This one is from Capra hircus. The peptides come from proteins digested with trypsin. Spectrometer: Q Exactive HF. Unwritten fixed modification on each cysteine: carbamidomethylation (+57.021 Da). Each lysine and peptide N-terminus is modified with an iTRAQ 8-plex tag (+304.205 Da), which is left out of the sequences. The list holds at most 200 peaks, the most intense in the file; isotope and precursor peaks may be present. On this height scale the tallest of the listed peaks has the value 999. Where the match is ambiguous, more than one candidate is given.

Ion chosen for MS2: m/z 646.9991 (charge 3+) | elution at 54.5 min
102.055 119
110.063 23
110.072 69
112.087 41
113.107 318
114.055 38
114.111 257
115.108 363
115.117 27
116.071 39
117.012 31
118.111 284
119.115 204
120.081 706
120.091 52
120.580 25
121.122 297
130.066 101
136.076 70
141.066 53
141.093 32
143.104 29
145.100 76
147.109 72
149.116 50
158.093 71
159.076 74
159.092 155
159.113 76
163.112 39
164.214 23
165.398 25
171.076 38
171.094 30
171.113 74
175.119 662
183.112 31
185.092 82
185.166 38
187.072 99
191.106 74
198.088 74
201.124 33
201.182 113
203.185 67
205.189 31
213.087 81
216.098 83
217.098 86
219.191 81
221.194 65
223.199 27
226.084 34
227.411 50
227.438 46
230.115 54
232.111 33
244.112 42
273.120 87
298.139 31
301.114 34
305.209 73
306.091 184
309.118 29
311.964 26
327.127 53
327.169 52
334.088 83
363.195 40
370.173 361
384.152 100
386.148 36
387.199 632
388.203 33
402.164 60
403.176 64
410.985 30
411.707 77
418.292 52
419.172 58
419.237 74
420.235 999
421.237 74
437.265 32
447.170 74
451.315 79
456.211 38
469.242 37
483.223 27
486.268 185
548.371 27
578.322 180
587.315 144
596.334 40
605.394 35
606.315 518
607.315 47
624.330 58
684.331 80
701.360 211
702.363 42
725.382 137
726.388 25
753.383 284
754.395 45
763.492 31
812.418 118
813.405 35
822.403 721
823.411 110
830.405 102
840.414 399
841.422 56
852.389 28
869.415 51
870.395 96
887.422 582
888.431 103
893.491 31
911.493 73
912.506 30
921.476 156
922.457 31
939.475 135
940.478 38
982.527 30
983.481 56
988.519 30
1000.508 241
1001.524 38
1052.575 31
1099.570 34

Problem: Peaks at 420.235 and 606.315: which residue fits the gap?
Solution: Observed difference: 186.080. Matching residue: tryptophan (W). Residue mass: 186.079.

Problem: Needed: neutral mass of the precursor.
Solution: Taking the proton mass 1.00728 off the m/z and then multiplying by 3 gives 1937.975 Da.

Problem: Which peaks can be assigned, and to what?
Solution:
102.055: E immonium
112.087: R-NH3 immonium
113.107: tag reporter
114.111: tag reporter
115.108: tag reporter
115.117: tag reporter
118.111: tag reporter
119.115: tag reporter
121.122: tag reporter
158.093: y(1)-NH3
159.076: int(GE-CO)
159.092: W immonium
171.113: int(LG)
175.119: y(1)
183.112: int(TV-H2O)
185.092: int(PD-CO)
187.072: int(GE)
198.088: int(NT-H2O)
201.124: int(TV)
213.087: int(PD)
216.098: int(NT)
273.120: y(2)-NH3
301.114: int(GEN)
370.173: y(3)-NH3
387.199: y(3)
388.203: y(3) 13C
402.164: int(GENT)
420.235: b(1)
421.237: b(1) 13C
469.242: y(4)-NH3
486.268: y(4)
578.322: a(2)
587.315: y(5)
606.315: b(2)
607.315: b(2) 13C
684.331: y(6)-NH3
701.360: y(6)
702.363: y(6) 13C
725.382: a(3)
726.388: a(3) 13C
753.383: b(3)
822.403: b(4)-H2O
823.411: b(4)-H2O 13C
830.405: y(7)
840.414: b(4)
841.422: b(4) 13C
869.415: y(8)-H2O
870.395: y(8)-NH3
887.422: y(8)
888.431: y(8) 13C
911.493: a(5)
921.476: b(5)-H2O
939.475: b(5)
940.478: b(5) 13C
983.481: y(9)-NH3
1000.508: y(9)
1052.575: b(6)
1099.570: y(10)

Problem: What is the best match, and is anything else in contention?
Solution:
#1 DWFSVLGENTVPDR	99%